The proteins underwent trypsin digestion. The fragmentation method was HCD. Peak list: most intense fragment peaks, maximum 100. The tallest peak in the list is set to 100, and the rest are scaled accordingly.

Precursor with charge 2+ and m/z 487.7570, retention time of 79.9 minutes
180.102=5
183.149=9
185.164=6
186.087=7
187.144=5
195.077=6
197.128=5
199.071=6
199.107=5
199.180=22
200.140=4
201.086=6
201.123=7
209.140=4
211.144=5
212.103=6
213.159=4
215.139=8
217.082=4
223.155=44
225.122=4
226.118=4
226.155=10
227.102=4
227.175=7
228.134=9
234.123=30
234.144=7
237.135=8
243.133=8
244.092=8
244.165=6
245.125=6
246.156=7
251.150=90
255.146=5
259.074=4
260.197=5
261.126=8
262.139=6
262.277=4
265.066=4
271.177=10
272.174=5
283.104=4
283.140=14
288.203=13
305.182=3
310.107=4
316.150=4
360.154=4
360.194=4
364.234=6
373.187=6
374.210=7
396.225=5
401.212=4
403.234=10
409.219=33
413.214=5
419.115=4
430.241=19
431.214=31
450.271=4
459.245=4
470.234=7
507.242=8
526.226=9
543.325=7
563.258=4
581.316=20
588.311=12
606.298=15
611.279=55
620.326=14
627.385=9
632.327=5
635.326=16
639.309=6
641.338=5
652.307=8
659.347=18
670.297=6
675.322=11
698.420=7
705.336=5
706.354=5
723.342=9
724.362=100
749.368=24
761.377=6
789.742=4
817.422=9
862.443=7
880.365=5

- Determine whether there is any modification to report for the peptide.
  Nope.

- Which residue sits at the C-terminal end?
  Arginine, written R.

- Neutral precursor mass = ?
  From (m/z − 1.00728) × 2 we get 973.499 Da.

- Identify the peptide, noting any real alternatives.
  LHISDFSR
Posterior probability: 98%

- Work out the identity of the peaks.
    724.362 y6
  251.150 b2
  611.279 y5
  223.155 a2
  409.219 y3
  431.214 y7(2+)
  364.234 b3
  245.125 y2-NH3
  706.354 y6-H2O
  316.150 ISD internal
Probably co-isolated: LLELSDASK, charge 2, m/z 488.27; its peaks: b2 227.175, y2 234.144, y3 305.182, y5 507.242, y6 620.326, y7 749.368